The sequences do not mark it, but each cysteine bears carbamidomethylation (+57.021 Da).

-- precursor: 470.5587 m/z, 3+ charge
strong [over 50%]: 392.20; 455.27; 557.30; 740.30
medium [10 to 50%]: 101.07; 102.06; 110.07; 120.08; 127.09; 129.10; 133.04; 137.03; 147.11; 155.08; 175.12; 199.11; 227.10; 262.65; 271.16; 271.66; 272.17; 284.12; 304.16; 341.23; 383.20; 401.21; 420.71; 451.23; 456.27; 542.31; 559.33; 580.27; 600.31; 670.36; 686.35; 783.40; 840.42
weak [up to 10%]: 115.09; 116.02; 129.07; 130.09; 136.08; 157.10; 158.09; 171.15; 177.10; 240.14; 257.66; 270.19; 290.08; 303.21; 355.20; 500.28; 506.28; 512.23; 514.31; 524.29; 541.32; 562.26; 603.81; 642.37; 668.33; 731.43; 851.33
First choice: RLANSQCEFER (confidence 0.99)
Formula: C57H92N20O20S
Theoretical neutral mass: 1408.6517 Da
Mass error: +1.8 ppm
Intensity explained: 40%
Cleavages seen: 9 of 10
From protein: Bromodomain-containing protein 7 (Brd7, O88665)
Position in protein: 332-342
Organism: Mus musculus
Precursor neutral mass: 1408.654 Da
Order taken from the database: R1-L2
Fragment matches:
  175.12 y1
  304.16 y2
  451.23 y3
  580.27 y4
  740.30 y5
  270.19 b2
  341.23 b3
  455.27 b4
  542.31 b5
  271.66 b5^2
  670.36 b6
  158.09 y1-17
  562.26 y4-18
  851.33 y6-17
  127.09 b2-17^2
  524.29 b5-18
  262.65 b5-18^2
  514.31 a5
  642.37 a6
  101.07 immonium Q
  102.06 immonium E
  120.08 immonium F
  133.04 immonium C(cam)
  456.27 b4+i

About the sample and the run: The origin of the sample is Mus musculus. Conditions of this sample: strain: E14TG2a embryonic stem cells; material: nuclear extract; genotype: control (no tagged E2F6); treatment: anti-HA immunoprecipitation. Tandem mass spectra were obtained on Q Exactive Plus.